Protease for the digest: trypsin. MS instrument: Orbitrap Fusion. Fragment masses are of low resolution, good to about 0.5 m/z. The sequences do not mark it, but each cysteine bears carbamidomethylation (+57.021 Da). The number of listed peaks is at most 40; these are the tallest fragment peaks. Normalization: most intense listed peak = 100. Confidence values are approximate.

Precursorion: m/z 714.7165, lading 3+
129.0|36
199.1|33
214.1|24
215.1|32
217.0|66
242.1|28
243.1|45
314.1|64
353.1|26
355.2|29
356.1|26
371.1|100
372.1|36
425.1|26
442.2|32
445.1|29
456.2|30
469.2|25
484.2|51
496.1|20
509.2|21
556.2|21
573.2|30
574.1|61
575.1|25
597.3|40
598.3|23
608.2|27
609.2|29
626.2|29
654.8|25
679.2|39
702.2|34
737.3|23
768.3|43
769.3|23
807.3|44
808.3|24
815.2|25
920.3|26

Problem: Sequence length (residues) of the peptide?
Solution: It contains 19 residues.

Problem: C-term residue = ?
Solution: S = serine.

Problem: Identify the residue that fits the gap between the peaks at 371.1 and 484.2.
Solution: Measured gap 113.1 versus residue mass 113.1: a match to leucine or isoleucine (L/I).

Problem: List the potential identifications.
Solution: IEQILNGVELLLKPTDMES (confident)

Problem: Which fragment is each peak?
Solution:
a2 215.1
b2 243.1
b3-H2O 353.1
b3 371.1
b3 isotope 372.1
b4 484.2
y10 2+ 574.1
b5 597.3
y6 679.2
b7 768.3
b7 isotope 769.3
y7 807.3
y7 isotope 808.3
y8 920.3